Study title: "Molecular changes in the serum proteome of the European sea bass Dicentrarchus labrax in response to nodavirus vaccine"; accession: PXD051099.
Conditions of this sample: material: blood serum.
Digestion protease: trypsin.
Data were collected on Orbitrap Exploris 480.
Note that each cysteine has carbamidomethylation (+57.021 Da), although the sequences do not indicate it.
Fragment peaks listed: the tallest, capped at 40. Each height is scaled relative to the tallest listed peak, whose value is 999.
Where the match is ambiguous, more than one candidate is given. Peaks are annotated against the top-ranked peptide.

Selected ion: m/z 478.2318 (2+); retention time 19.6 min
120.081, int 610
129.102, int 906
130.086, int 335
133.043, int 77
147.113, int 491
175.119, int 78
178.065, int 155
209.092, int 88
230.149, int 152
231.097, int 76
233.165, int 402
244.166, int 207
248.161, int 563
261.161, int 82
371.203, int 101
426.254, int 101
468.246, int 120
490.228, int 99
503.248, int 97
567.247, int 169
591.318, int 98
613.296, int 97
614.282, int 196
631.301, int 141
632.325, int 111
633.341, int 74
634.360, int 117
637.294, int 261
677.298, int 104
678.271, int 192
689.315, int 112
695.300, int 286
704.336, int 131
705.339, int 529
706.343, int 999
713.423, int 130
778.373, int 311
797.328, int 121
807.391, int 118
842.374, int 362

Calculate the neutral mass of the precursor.
Mass (neutral) 954.449 Da, computed as (m/z − 1.00728) × 2.

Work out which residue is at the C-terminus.
K, lysine.

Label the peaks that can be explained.
y1 147.113, y5 567.247, y6 695.300, y7 842.374, b2 261.161, y1-H2O 129.102, y1-NH3 130.086, y5-CH4SO 503.248, y6-H2O 677.298, y6-NH3 678.271, y7-CH4SO 778.373, b3-H2O 371.203, a2 233.165, Imm-F 120.081

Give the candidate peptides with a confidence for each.
IFQM[Oxidation]EGSK 0.99

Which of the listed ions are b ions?
b2.

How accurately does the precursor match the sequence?
By calculation the m/z is 478.2313, which means an error of +1.0 ppm.

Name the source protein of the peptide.
VWFA domain-containing protein (A0A8P4KMT6), residues 334 to 341; it is shared, with other genes numbering 2.